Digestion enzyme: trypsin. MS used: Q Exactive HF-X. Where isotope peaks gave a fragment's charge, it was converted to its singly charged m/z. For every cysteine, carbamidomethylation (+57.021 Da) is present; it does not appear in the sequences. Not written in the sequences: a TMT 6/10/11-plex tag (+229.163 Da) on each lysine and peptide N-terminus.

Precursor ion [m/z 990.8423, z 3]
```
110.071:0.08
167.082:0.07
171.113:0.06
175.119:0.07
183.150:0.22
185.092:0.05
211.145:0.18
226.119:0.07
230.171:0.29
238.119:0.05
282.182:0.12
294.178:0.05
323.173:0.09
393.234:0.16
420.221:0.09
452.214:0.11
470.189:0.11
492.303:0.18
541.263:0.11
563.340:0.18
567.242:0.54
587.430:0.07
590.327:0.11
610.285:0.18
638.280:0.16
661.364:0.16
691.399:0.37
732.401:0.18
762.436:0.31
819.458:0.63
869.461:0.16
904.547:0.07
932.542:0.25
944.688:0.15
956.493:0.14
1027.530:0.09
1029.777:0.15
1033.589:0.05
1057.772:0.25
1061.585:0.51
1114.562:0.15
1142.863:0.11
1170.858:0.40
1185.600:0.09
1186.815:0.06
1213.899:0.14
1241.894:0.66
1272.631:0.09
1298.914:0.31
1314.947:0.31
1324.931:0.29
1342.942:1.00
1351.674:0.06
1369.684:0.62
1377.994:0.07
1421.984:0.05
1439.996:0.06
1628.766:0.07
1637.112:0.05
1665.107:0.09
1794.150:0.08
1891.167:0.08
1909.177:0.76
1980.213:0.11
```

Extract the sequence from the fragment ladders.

Precursor: m/z 990.8423; charge: 3+; neutral mass: 2969.505 Da.

y series (read from the C-terminus; start 19.018, water plus a proton):
y1 175.119: +156.101 = R
y? 420.221: +245.102 = a gap that fits M + N (order open)
y? 590.327: +170.106 = a gap that fits A + V, or G + L/I (order open)
y? 661.364: +71.037 = A
y? 732.401: +71.037 = A
y? 869.461: +137.060 = H
y? 956.493: +87.032 = S
y? 1027.530: +71.037 = A
y? 1114.562: +87.032 = S
y? 1185.600: +71.038 = A
y? 1272.631: +87.031 = S
y? 1369.684: +97.053 = P
y? 1628.766: +259.082 = a gap that fits C(+57.02) + V, or M + Q (order open)
Gap between the last y ion and the whole peptide (MH+): 1341.75 = a gap of unknown composition

The b ladder begins at 1.007 (a proton) and is read from the N-terminus:
b1 393.234: +392.227 = Y with the terminal +229.16
b2 492.303: +99.069 = V
b3 563.340: +71.037 = A
b4 691.399: +128.059 = Q
b5 762.436: +71.037 = A
b6 819.458: +57.022 = G
b7 932.542: +113.084 = L/I
b8 1061.585: +129.043 = E

Joining the ladders at b 1061.585 and y 1628.766: 281.17 = a gap of unknown composition

The steps fix YVAQAGLE{281.17}{259.082}PSASASHAA{170.106}{245.102}R, where a mass stands for residues that they leave open. Each L may be isoleucine.

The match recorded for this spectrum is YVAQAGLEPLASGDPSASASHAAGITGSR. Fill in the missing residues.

The gap of 281.17 is PLA, calculated 281.174.
The gap of 259.082 is SGD, calculated 259.080.
The gap of 170.106 is GI, calculated 170.106.
The gap of 245.102 is TGS, calculated 245.101.
Total: 2969.505 Da calculated, 2969.505 Da from the precursor.

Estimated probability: 99%
Fragment matches:
imm H: 110.071
y1: 175.119
tag ion: 230.171
internal PLA: 282.182
b1: 393.234
y4: 420.221
b2: 492.303
internal PLASGD: 541.263
b3: 563.340
y6: 590.327
y7: 661.364
b4: 691.399
y8: 732.401
b5: 762.436
b6: 819.458
y9: 869.461
a7: 904.547
b7: 932.542
y10: 956.493
y11: 1027.530
a8: 1033.589
b8: 1061.585
y12: 1114.562
y13: 1185.600
y14: 1272.631
y15-H2O: 1351.674
y15: 1369.684
y18: 1628.766